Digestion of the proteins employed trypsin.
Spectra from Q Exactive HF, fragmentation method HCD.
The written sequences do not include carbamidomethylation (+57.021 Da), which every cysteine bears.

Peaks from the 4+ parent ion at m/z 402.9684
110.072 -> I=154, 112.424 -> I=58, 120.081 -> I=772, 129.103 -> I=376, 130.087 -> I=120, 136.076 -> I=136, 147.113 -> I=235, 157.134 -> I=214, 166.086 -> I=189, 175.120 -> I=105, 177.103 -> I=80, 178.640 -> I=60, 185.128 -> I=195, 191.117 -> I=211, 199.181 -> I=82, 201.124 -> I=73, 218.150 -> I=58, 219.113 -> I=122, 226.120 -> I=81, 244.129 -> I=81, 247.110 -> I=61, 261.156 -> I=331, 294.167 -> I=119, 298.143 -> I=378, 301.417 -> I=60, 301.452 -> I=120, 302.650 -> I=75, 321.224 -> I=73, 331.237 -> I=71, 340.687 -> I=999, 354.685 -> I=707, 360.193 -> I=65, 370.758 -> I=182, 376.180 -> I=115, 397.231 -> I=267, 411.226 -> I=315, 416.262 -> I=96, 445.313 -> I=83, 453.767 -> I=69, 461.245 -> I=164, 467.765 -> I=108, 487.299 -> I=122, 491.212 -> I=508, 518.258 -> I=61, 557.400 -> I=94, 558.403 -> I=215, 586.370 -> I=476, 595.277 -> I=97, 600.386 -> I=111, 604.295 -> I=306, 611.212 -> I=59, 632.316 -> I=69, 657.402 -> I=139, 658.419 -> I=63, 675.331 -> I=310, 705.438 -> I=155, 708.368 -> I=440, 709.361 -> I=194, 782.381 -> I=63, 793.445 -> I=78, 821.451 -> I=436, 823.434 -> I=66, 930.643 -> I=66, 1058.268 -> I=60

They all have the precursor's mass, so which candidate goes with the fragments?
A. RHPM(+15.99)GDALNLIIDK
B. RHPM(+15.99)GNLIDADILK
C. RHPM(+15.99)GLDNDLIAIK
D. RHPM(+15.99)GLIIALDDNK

Choice D (RHPM(+15.99)GLIIALDDNK). The number of matched b and y ions is 4 for A, 5 for B, 9 for C and 15 for D.

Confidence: 99%
Fragment assignments: 354.685 b6++; 491.212 y4; 708.368 b6; 821.451 b7; 298.143 b5++; 129.103 y1-H2O; 261.156 y2; 411.226 b7++; 675.331 y6; 604.295 y5; 147.113 y1; 157.134 internal IA-CO; 185.128 internal IA; 110.072 immonium H; 130.087 y1-NH3; 294.167 b2; 376.180 y3; 467.765 b8++; 595.277 b5; 244.129 y2-NH3; 793.445 a7; 302.650 y5++